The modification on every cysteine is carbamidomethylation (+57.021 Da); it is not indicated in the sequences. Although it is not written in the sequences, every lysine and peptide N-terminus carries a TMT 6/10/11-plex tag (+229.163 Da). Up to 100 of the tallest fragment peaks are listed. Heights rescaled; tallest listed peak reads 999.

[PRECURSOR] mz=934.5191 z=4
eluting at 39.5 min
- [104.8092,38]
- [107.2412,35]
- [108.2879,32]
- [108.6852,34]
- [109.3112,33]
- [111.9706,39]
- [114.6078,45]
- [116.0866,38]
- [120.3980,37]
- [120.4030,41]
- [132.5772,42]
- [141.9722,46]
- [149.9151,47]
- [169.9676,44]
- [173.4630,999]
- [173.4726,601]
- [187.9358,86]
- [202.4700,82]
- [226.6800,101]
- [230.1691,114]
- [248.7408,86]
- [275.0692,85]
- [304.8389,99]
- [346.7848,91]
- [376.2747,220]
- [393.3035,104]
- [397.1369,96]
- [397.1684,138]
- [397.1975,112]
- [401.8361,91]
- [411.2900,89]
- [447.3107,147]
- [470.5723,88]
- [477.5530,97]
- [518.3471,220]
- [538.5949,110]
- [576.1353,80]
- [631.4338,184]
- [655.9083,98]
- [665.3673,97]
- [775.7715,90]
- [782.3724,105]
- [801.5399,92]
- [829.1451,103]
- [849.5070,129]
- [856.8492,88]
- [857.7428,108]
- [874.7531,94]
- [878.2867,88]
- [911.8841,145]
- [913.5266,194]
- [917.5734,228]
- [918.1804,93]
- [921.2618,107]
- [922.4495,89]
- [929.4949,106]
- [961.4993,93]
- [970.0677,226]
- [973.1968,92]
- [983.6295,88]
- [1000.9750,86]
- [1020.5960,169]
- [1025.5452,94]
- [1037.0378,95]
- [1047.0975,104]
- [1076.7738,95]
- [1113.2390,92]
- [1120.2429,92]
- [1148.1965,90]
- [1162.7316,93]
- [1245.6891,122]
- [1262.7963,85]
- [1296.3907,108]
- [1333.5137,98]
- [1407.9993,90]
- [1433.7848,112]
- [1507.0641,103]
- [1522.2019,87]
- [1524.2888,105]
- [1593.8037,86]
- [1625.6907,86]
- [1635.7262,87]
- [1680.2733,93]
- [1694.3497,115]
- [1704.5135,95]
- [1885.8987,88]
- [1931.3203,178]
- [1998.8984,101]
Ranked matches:
- VAFKPPATIGQEQLTATYDGEEEGILAAK | probable
Modifications: only the fixed ones; Molecular formula: C160[13C]12H275N36[15N]3O52; Theoretical neutral mass: 3734.0387 Da; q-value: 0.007; Measured neutral mass: 3734.047 Da
Marked peaks: 970.0677 b14^2, 518.3471 y3, 376.2747 y1, 913.5266 b13^2, 631.4338 y4, 1020.5960 b15^2, 447.3107 y2, 849.5070 b12^2, 1245.6891 y10, 230.1691 intact tag, 1047.0975 b16-H2O^2, 801.5399 y6, 983.6295 b5-H2O

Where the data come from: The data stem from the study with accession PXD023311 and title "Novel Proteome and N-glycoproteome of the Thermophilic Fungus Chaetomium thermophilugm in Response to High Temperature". Species: Thermochaetoides thermophila. Experimental condition: strain: CGMCC 3.17990; material: mycelium; medium: CCM medium; time: 3 days growth; temperature: 30, 50 and 55 °C mixed in one TMT set; fraction: 18. The digesting enzyme was trypsin. Instrument: Q Exactive Plus (fragmentation by HCD).